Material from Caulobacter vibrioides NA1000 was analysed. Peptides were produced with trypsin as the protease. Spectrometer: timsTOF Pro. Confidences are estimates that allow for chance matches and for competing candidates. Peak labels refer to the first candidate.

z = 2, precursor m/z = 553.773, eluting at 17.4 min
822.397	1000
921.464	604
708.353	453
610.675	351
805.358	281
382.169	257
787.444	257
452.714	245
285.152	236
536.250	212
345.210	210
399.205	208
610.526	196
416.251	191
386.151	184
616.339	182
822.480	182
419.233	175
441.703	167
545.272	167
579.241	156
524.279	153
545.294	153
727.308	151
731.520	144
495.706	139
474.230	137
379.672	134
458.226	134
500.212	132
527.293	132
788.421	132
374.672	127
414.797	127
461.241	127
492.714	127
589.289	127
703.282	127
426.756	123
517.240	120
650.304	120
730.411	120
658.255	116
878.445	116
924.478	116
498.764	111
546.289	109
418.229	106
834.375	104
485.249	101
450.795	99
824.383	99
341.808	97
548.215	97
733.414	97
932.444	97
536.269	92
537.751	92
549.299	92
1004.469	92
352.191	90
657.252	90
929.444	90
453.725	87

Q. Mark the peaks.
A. 345.210 [y3 +TPK], 416.251 [y4 +A], 545.294 [y5 +Q[Deamidated]], 708.353 [y6 +Y], 822.397 [y7 +N], 921.464 [y8 +V], 461.241 [y8^2], 285.152 [b3 +ANV], 399.205 [b4 +N], 805.358 [y7-NH3], 382.169 [b4-NH3], 545.272 [p-NH3^2]

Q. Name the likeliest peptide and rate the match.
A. ANVNYQ[Deamidated]ATPK
Estimated confidence: very high

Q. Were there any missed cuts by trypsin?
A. None.